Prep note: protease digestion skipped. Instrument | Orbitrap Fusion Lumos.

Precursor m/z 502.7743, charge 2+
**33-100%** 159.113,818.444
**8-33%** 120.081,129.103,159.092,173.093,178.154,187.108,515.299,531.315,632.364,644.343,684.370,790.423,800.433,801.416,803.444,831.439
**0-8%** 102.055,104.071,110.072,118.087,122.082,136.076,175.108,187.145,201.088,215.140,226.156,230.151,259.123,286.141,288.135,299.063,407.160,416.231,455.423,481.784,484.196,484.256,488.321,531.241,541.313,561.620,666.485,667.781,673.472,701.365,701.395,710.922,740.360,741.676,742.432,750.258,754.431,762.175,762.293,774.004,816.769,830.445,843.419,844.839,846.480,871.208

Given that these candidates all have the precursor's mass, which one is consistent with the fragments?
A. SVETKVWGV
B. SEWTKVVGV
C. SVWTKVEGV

C, sequence SVWTKVEGV. Matched b and y ions stand at 5 for A, 3 for B and 8 for C.

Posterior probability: 0.99
Ion assignments: y_7 818.444 | a_2 159.113 | y_6 632.364 | y_7-NH3 801.416 | b_2 187.108 | imm(W) 159.092 | internal-VWTK 515.299 | y_5 531.315 | b_6-NH3 684.370 | y_7-H2O 800.433 | internal-WTK 416.231 | y_2 175.108 | internal-TK 230.151 | b_7 830.445 | internal-WT 288.135 | y_1 118.087 | imm(E) 102.055 | y_3-H2O 286.141 | b_6 701.395